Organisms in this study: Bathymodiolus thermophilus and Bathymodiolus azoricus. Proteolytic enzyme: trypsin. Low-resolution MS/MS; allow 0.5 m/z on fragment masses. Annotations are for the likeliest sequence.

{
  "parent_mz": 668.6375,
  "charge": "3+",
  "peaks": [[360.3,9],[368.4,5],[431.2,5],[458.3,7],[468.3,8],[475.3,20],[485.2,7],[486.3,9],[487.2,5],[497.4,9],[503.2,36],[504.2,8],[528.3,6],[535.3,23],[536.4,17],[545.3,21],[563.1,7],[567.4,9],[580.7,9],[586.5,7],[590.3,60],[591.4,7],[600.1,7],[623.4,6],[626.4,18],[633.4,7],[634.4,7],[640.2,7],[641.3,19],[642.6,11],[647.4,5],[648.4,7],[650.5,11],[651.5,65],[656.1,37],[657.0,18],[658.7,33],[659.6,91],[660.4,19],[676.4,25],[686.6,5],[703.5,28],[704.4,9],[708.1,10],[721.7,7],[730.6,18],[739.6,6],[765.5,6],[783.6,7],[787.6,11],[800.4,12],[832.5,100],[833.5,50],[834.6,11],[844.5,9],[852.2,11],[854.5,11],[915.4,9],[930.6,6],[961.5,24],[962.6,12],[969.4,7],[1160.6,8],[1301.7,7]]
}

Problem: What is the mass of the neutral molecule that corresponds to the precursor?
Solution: 2002.891 Da. Working: subtract the proton mass 1.00728 from the m/z, then multiply by 3.

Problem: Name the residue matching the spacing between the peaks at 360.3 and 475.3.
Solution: The step is 115.0; aspartate (D) has residue mass 115.0 and matches it.

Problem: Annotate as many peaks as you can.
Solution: 360.3 (y3+ +ANR); 475.3 (y4+ +D); 590.3 (y5+ +D); 703.5 (y6+ +I); 832.5 (y7+ +E); 961.5 (y8+ +E); 1160.6 (y10+ +AQ); 580.7 (y10++); 730.6 (y13++ +MPA); 787.6 (y14++ +N); 852.2 (y15++ +E); 431.2 (b4+); 676.4 (b6+ +NM); 844.5 (b8+ +PA); 1301.7 (b12+); 651.5 (b12++); 708.1 (b13++ +I); 765.5 (b14++ +D); 528.3 (b5-NH3+); 648.4 (a6+); 545.3 (b5+ or y9++); 915.4 (b9+ or b17++); 591.4 (y5+ M+1); 704.4 (y6+ M+1); 833.5 (y7+ M+1); 962.6 (y8+ M+1)

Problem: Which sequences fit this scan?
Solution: STIENMPAAQEEIDDANR
Certainty: 0.99